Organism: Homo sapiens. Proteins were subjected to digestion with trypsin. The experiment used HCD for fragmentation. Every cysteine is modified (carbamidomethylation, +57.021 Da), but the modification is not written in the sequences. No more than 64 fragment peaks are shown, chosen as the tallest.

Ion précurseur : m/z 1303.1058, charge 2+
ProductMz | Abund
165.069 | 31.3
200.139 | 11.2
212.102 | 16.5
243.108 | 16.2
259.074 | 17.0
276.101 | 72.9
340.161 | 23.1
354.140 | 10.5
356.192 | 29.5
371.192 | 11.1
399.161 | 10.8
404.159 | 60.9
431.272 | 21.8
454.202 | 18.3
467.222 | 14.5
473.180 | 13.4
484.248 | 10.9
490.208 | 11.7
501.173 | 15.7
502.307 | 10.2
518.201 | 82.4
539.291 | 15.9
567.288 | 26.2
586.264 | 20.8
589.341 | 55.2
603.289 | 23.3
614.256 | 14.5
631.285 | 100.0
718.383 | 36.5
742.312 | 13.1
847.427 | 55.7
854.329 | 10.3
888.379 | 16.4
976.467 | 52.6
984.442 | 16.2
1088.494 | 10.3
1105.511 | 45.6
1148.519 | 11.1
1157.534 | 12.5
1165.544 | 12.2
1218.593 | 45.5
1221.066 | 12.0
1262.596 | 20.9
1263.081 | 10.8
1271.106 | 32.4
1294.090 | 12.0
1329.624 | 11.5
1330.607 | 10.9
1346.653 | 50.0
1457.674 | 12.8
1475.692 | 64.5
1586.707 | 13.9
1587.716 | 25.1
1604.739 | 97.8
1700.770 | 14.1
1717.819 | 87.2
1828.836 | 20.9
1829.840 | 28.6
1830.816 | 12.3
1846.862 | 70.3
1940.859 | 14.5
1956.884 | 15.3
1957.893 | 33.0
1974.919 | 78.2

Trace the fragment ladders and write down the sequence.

The uncharged mass of the precursor at m/z 1303.1058 (2+) is 2604.197 Da.

y ladder, read from the C-terminal end, beginning with water plus a proton (19.018):
y? 431.272: +412.254 = a gap (residues unknown)
y? 502.307: +71.035 = A
y? 589.341: +87.034 = S
y? 718.383: +129.042 = E
y? 847.427: +129.044 = E
y? 976.467: +129.040 = E
y? 1105.511: +129.044 = E
y? 1218.593: +113.082 = L/I
y? 1346.653: +128.060 = Q
y? 1475.692: +129.039 = E
y? 1604.739: +129.047 = E
y? 1717.819: +113.080 = L/I
y? 1846.862: +129.043 = E
y? 1974.919: +128.057 = Q
What is left from the last y ion to MH+: 630.29 = a gap (residues unknown)

b ions read from the N-terminal end; the starting point is a proton (1.007):
b2 276.101: +275.094 = a gap that could be M(+15.99) + Q
b3 404.159: +128.058 = Q
b4 518.201: +114.042 = N
b5 631.285: +113.084 = L/I
b7 888.379: +257.094 = a gap that could be C(+57.02) + P, or E + Q

What the steps support is <275.094>QNLQELEEQLEEEESA<412.254>; they leave the rest open. I and L are not distinguished.

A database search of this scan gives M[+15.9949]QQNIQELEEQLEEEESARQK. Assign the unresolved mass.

M[+15.9949]Q weighs 275.094, for the gap of 275.094.
RQK weighs 412.255, for the gap of 412.254.
The whole peptide comes to 2604.197 Da, against 2604.197 measured.

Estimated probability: 99%
Fragment annotation: b5 (631.285), y13 (1604.739), y14 (1717.819), b4 (518.201), y16 (1974.919), b2 (276.101), y15 (1846.862), y12 (1475.692), b3 (404.159), y7 (847.427), y5 (589.341), y8 (976.467), y11 (1346.653), y9 (1105.511), y10 (1218.593), y6 (718.383), y16-NH3 (1957.893), precursor-CH4SO++ (1271.106), internal QNI (356.192), y15-NH3 (1829.840), b5-CH4SO (567.288), y13-NH3 (1587.716), a5 (603.289), b3-CH4SO (340.161), y3 (431.272), y15-H2O (1828.836), b4-CH4SO (454.202), b2-NH3 (259.074), b2-CH4SO (212.102), b7 (888.379), internal QN (243.108), b8-NH3 (984.442), b4-NH3 (501.173), b5-NH3 (614.256), b6-NH3 (742.312), y12-H2O (1457.674), precursor-H2O++ (1294.090), a4 (490.208), y11-NH3 (1329.624), internal IQE (371.192), internal QQNI (484.248), y4 (502.307)